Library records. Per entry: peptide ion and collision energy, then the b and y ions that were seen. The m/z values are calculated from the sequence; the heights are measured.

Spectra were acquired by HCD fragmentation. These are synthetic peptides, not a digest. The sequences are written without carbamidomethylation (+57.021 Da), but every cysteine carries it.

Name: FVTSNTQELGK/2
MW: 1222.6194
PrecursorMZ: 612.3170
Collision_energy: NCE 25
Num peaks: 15
147.113 20 y1
204.134 160 y2
247.144 719 b2
317.218 70 y3
348.192 130 b3
446.261 50 y4
489.249 240 y9++
538.783 40 y10++
574.320 40 y5
675.367 80 y6
789.410 110 y7
876.442 220 y8
977.490 999 y9
1020.500 10 b9
1076.558 30 y10

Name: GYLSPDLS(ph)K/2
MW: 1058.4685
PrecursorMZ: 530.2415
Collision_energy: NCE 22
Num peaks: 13
147.113 20 y1
221.092 599 b2
314.111 30 y2
320.141 40 y5++
334.176 440 b3
420.199 180 y7++
421.208 290 b4
427.195 10 y3
501.731 30 y8++
542.222 40 y4
639.275 689 y5
726.307 999 y6
839.391 649 y7

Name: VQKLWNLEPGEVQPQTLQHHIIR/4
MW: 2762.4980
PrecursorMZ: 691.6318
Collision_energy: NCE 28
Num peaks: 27
175.119 106 y1
228.134 170 b2
385.221 21 b6++
401.287 42 y3
441.763 64 b7++
469.313 42 b4
506.285 64 b8++
538.346 42 y4
584.988 595 y15+++
621.857 361 y10++
655.393 64 b5
675.405 64 y5
685.886 42 y11++
735.420 85 y12++
769.436 64 b6
799.942 64 y13++
803.464 42 y6
809.933 128 b14++
828.452 85 y14++
846.131 64 y21+++
876.979 999 y15++
924.486 42 b16++
941.500 42 y16++
981.028 21 b17++
1011.562 128 b8
1017.595 21 y8
1242.707 170 y10

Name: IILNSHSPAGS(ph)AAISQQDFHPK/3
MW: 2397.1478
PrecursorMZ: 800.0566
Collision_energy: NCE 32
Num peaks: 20
147.113 90 y1
227.175 290 b2
244.166 350 y2
381.224 120 y3
450.222 40 y7++
493.738 170 y8++
528.293 140 y4
550.280 120 y9++
643.320 180 y5
650.308 60 b13++
678.393 40 b6
765.425 190 b7
771.378 300 y6
899.437 180 y7
986.469 999 y8
990.537 50 b10
1086.497 80 y20++
1099.553 210 y9
1170.590 60 y10
1299.609 80 b13

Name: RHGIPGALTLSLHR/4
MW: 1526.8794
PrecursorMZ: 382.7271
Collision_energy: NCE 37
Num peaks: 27
147.587 529 b2++
156.593 80 y2++
175.119 649 y1
176.098 180 b3++
213.135 40 y3++
232.640 20 b4++
256.651 50 y4++
268.161 30 b8+++
294.167 200 b2
309.677 130 b6++
312.178 380 y2
323.194 80 y9+++
345.196 60 b7++
351.189 899 b3
420.259 10 y7++
425.262 290 y3
452.262 40 b9++
464.273 589 b4
512.294 999 y4
618.347 180 b6
625.378 430 y5
689.384 210 b7
726.426 509 y6
802.468 40 b8
839.510 150 y7
910.547 60 y8
967.568 170 y9

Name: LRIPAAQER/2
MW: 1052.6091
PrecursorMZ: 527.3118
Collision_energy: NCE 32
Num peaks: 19
175.119 500 y1
270.192 370 b2
304.162 30 y2
311.705 40 b6++
336.177 160 y6++
375.735 30 b7++
383.277 150 b3
392.719 50 y7++
432.220 20 y3
440.256 20 b8++
470.770 90 y8++
503.257 60 y4
551.366 140 b5
574.294 70 y5
622.404 210 b6
671.347 999 y6
750.462 160 b7
784.431 529 y7
879.505 270 b8

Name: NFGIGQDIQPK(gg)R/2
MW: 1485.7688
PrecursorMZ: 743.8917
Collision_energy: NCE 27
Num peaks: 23
175.119 170 y1
262.119 390 b2
319.140 539 b3
432.224 120 b4
489.246 30 b5
499.773 20 y7++
514.310 769 y3
528.283 40 y8++
584.825 40 y9++
613.336 230 y10++
617.304 30 b6
642.368 290 y4
686.870 180 y11++
732.331 50 b7
755.452 180 y5
845.415 70 b8
870.479 260 y6
973.474 80 b9
998.538 180 y7
1055.559 999 y8
1168.643 100 y9
1225.665 310 y10
1312.664 30 b11

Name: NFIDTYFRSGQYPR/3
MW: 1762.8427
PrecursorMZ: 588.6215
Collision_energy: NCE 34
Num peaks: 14
175.119 70 y1
262.119 190 b2
272.172 60 y2
375.203 70 b3
432.228 30 y7++
435.235 20 y3
505.762 90 y8++
587.294 130 y9++
620.315 30 y5
637.817 689 y10++
695.331 999 y11++
707.347 70 y6
751.873 949 y12++
825.407 70 y13++

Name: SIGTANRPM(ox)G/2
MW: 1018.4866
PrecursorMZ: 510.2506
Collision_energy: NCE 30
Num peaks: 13
201.123 240 b2
258.145 60 b3
320.127 60 y3
359.193 20 b4
381.682 10 y7++
410.193 40 y8++
466.735 10 y9++
476.229 30 y4
590.271 130 y5
661.309 210 y6
700.374 20 b7
762.356 100 y7
819.378 999 y8